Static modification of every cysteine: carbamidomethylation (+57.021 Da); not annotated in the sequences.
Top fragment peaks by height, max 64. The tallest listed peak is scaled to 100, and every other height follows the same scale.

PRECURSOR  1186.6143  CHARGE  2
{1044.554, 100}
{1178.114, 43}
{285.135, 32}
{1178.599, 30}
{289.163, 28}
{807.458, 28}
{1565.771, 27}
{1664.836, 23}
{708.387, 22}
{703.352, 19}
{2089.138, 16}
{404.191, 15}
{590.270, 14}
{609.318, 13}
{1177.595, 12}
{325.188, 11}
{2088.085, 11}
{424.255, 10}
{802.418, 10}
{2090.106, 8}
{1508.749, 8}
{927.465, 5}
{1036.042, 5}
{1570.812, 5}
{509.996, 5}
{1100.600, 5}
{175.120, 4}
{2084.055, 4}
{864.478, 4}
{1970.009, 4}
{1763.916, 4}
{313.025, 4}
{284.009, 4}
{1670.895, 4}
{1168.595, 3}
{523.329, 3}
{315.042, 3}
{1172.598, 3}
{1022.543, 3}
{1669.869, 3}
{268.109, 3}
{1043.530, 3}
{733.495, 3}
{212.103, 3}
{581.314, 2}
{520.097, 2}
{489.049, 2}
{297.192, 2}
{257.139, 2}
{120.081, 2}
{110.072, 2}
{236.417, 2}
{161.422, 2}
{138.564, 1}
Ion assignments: y19(2+) (1044.55); prec-NH3(2+) (1178.11); b2 (285.14); y2 (289.16); b7 (807.46); y14 (1565.77); y15 (1664.84); b6 (708.39); y5 (703.35); y3 (404.19); y4 (590.27); b5 (609.32); prec-H2O(2+) (1177.60); internal PNL (325.19); y19 (2088.09); internal PNLV (424.26); y6 (802.42); y13 (1508.75); y19-NH3(2+) (1036.04); b15 (1570.81); y9 (1100.60); y1 (175.12); b19 (2084.06); b8 (864.48); y16 (1763.92); b11-NH3 (1168.60); internal PNLVV (523.33); b10 (1022.54); b16 (1669.87); internal PN (212.10); a2 (257.14); imm. F (120.08); imm. H (110.07)
Ranking: {"FHPNLVVGGTYSGQIVLWDNR": "99%"}
Mods: none | Elemental formula: C109H162N30O30 | Precursor error: +2.8 ppm | Share of listed intensity explained: 82% | Backbone bonds with an ion: 13 of 20 | Precursor neutral mass: 2371.214 Da | Residues whose order the peaks leave open: F1-H2, P3-L5, G9-T10, Y11-S12, G13-I15

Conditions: The sample was obtained from Homo sapiens. For digestion, trypsin was used. These are HCD spectra.